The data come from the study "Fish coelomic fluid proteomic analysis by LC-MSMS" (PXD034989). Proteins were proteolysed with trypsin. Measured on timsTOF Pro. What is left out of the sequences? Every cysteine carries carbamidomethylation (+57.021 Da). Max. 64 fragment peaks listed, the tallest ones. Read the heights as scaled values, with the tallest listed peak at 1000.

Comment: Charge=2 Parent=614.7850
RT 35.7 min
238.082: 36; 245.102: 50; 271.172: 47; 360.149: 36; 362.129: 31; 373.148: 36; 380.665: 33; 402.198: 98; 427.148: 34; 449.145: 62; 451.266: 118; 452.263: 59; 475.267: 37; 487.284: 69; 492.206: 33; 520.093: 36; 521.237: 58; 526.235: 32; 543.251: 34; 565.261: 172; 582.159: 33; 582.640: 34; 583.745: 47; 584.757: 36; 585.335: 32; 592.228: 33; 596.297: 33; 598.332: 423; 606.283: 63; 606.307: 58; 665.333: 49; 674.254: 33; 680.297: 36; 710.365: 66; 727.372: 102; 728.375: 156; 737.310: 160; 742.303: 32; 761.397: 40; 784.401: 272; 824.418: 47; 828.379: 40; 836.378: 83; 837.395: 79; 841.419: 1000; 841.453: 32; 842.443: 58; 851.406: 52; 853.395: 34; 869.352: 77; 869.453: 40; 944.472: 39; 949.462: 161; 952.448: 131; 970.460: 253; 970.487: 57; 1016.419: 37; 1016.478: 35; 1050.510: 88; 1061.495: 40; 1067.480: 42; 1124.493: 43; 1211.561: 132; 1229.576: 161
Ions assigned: y7 (841.42) | y4 (598.33) | y6 (784.40) | y8 (970.46) | y8-H2O (952.45) | y3 (451.27) | y5 (727.37) | y10-NH3 (1124.49) | y9-NH3 (1067.48)
Rank 1: SGNEGGEFYLR
ID confidence: 99%
Also possible: none in contention
PTMs: none
Elemental formula: C53H77N15O19
Calculated monoisotopic mass: 1227.5520 Da
Intensity explained: 43%
Precursor neutral mass: 1227.555 Da